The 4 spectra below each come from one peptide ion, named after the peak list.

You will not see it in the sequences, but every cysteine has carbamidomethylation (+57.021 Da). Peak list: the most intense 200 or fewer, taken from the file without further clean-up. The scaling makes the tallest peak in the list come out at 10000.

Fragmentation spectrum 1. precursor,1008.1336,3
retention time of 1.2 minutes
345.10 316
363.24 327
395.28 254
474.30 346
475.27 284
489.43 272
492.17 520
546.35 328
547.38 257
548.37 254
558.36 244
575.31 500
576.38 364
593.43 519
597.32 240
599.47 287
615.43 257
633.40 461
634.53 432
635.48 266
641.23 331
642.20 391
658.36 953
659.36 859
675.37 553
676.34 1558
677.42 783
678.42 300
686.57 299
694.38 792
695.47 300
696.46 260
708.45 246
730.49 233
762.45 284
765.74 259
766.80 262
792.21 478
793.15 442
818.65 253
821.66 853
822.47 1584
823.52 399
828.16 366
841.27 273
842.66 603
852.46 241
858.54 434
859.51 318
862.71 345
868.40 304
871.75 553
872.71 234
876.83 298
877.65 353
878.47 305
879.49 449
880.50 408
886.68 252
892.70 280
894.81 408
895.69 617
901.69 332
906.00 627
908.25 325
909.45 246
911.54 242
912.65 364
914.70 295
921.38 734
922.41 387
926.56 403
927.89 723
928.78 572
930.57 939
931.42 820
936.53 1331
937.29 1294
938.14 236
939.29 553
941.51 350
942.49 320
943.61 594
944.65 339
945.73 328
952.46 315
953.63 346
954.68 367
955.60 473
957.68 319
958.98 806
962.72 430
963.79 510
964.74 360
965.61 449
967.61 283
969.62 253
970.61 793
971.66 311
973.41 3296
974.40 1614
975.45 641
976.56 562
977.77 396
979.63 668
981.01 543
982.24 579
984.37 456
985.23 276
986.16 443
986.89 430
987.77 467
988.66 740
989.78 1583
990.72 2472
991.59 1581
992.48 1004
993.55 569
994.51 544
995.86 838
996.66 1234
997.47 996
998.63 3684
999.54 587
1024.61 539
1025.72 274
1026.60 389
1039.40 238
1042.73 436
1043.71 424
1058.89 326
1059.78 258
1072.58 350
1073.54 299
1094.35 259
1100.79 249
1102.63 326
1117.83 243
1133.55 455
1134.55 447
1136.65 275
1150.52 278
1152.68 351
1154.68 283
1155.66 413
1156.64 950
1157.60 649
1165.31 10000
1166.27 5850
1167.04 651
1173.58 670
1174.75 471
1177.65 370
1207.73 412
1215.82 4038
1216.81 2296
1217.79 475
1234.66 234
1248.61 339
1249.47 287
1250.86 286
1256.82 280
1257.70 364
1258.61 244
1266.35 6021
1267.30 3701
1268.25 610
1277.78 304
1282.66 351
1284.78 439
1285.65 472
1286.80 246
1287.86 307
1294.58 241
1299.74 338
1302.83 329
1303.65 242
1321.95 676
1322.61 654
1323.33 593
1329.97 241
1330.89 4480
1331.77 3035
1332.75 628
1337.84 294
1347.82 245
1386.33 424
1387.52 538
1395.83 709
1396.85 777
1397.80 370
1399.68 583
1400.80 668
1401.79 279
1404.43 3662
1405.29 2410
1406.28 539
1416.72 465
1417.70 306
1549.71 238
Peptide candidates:
1) NTFETTPDYVLSAYKDNAAVM[+15.9949]EGSAVGR, probability 99%
Explained intensity: 27%
Backbone bonds with an ion: 8 of 27
Peaks accounted for: b3 363.24 | b4 492.17 | y7-NH3 658.36 | y7 675.37 | b6-H2O 676.34 | b6-H2O isotope 677.42 | b6 694.38 | b6 isotope 695.47 | y8 822.47 | y8 isotope 823.52 | y26-H2O+++ 930.57 | y26+++ 936.53 | y22++ 1165.31 | y12 1177.65 | y23++ 1215.82 | y24++ 1266.35 | y25++ 1330.89 | y26++ 1404.43

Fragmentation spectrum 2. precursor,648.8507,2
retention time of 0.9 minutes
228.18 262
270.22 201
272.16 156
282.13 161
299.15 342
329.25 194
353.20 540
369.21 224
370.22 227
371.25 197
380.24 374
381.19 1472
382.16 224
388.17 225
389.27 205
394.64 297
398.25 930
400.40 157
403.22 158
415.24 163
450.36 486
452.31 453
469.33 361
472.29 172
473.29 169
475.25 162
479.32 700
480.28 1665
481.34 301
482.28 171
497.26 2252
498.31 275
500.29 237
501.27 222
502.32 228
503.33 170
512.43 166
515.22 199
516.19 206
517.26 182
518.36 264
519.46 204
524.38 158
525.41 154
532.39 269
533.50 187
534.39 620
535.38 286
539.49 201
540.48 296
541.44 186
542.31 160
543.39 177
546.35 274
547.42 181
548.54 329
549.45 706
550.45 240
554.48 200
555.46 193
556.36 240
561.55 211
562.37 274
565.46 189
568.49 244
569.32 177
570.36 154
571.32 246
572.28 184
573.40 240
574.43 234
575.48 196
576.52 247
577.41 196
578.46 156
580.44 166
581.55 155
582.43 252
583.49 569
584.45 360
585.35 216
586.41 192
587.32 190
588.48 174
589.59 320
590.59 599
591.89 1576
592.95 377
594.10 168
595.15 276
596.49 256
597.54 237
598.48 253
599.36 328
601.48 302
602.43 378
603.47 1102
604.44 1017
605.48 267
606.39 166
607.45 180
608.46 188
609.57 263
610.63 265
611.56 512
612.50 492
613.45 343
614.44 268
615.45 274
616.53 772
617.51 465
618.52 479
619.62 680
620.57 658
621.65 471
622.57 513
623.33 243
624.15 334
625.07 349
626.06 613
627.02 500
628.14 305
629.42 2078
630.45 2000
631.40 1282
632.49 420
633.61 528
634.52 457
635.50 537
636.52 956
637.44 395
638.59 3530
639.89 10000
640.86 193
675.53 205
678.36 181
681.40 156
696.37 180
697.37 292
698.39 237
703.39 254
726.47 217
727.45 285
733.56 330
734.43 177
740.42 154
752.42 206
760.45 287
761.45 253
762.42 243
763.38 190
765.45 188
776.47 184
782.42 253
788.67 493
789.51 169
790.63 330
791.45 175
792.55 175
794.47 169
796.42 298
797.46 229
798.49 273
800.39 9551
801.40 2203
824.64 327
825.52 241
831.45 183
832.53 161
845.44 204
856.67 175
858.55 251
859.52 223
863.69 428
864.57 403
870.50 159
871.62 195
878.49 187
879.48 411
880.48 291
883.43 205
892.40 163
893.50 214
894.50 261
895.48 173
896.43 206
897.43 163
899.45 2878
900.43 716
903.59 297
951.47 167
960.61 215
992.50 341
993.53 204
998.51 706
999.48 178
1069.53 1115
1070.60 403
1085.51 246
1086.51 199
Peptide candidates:
1) QVAVVPSPTWGR, probability 99%
Explained intensity: 40%
Backbone bonds with an ion: 6 of 11
Peaks accounted for: b2 228.18 | b3 299.15 | a4 370.22 | b4-H2O 380.24 | b4-NH3 381.19 | b4-NH3 isotope 382.16 | b4 398.25 | a5 469.33 | b5-H2O 479.32 | b5-NH3 480.28 | b5-NH3 isotope 481.34 | b5 497.26 | b5 isotope 498.31 | precursor-H2O++ 639.89 | y6 703.39 | b8-H2O 760.45 | y7-H2O 782.42 | y7 800.39 | y7 isotope 801.40 | b9 879.48 | b9 isotope 880.48 | y8 899.45 | y8 isotope 900.43 | y9 998.51 | y9 isotope 999.48 | y10 1069.53 | y10 isotope 1070.60

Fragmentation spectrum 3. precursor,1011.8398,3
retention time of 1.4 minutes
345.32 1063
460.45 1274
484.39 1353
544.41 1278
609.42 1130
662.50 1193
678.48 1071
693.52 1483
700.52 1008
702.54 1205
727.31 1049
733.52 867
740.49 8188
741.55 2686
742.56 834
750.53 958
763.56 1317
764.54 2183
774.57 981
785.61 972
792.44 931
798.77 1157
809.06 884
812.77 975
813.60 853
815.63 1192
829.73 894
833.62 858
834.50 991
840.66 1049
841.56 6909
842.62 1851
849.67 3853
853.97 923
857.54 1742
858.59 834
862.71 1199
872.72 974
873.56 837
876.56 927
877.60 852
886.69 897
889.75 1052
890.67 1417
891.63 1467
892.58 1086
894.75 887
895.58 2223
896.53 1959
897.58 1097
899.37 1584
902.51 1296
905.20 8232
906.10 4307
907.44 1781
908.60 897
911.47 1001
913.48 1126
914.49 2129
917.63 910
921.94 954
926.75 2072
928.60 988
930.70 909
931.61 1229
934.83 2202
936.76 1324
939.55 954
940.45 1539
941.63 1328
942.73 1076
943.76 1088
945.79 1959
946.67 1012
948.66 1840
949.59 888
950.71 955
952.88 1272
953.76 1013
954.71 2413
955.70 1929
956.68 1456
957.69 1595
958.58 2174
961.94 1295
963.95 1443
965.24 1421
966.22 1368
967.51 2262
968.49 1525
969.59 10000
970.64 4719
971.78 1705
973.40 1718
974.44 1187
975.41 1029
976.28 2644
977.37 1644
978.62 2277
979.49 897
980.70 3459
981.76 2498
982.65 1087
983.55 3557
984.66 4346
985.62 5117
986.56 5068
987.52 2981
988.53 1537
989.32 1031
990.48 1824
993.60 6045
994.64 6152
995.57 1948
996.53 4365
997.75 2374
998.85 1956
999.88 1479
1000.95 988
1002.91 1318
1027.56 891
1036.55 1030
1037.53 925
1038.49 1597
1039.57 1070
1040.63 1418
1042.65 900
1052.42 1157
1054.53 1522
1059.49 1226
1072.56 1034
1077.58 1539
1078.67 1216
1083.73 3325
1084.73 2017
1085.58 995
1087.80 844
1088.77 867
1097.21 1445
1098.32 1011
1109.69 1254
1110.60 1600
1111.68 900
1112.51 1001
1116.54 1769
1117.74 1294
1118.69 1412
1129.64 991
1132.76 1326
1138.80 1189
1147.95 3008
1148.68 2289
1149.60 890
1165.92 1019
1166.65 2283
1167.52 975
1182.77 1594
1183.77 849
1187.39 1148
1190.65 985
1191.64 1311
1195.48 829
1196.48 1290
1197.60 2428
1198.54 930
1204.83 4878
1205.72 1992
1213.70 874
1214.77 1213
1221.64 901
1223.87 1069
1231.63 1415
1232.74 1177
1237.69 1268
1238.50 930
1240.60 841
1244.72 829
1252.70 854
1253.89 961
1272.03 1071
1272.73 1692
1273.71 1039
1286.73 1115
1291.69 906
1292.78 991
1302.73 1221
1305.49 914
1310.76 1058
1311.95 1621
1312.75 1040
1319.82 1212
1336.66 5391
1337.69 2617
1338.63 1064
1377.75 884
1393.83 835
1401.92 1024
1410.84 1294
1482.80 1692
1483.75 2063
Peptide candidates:
1) FQNTNVEGIYAVGDNTGAVELTPVAVAAGR, probability 90%
Explained intensity: 18%
Backbone bonds with an ion: 13 of 29
Peaks accounted for: y6 544.41 | y8 740.49 | y8 isotope 741.55 | y16++ 763.56 | y9 841.56 | y9 isotope 842.62 | y18++ 849.67 | y10 954.71 | b9-H2O 985.62 | y11 1083.73 | y11 isotope 1084.73 | b21++ 1097.21 | b22++ 1147.95 | b10 1166.65 | b10 isotope 1167.52 | y12 1182.77 | y12 isotope 1183.77 | b11 1237.69 | b11 isotope 1238.50 | y13 1253.89 | y14 1310.76 | b12 1336.66 | b12 isotope 1337.69 | b28++ 1401.92

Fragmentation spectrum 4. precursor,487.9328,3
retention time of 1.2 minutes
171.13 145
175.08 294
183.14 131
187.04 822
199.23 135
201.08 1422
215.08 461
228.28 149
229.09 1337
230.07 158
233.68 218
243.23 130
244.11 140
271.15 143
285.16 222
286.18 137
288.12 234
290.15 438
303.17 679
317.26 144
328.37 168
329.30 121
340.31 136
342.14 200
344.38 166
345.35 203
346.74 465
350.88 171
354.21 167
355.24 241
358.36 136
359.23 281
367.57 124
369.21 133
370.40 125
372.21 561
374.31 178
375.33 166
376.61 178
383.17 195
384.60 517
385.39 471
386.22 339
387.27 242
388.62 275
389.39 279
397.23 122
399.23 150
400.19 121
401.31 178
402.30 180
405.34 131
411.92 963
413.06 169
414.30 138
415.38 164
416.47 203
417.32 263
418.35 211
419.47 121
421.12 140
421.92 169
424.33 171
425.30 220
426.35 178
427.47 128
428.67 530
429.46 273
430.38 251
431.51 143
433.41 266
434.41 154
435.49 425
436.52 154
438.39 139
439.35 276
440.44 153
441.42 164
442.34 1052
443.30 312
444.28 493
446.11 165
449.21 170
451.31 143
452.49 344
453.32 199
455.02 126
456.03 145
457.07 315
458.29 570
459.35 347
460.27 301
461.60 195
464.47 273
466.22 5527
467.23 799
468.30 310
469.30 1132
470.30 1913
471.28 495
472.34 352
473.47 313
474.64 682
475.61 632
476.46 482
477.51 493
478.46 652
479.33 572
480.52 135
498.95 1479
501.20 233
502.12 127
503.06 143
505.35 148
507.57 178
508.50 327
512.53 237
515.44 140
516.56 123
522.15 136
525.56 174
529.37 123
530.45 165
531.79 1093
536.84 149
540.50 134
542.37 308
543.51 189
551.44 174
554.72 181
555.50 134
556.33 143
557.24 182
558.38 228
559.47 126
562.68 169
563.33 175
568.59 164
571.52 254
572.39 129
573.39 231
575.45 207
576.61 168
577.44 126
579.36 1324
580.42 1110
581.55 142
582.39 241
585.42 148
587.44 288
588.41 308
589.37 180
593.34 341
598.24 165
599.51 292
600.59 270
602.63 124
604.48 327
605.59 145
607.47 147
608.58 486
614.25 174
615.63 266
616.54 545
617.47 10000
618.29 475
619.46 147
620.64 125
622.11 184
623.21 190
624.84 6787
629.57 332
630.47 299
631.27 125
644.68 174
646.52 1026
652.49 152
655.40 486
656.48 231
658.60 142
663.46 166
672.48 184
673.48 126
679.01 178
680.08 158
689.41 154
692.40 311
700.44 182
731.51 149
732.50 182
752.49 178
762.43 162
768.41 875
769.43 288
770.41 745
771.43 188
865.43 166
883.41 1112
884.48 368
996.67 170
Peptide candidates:
1) DLPITTELLYQR, probability 99%
Explained intensity: 32%
Backbone bonds with an ion: 6 of 11
Peaks accounted for: y1 175.08 | a2 201.08 | b2 229.09 | y2-H2O 285.16 | y2 303.17 | b8++ 442.34 | y3 466.22 | y3 isotope 467.23 | b9++ 498.95 | y4 579.36 | y10++ 617.47 | y5 692.40 | b7 770.41 | b7 isotope 771.43 | b8 883.41 | b8 isotope 884.48

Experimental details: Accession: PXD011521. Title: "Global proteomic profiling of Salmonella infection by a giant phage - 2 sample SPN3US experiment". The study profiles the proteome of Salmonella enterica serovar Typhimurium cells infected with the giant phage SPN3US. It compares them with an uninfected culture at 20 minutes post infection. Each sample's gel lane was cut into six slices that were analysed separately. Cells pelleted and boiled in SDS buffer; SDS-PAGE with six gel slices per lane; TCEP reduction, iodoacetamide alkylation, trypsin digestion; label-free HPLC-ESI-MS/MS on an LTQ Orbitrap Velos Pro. The proteins had been digested by trypsin. Measured on LTQ Orbitrap Velos. Fragment m/z values are accurate only to about 0.5.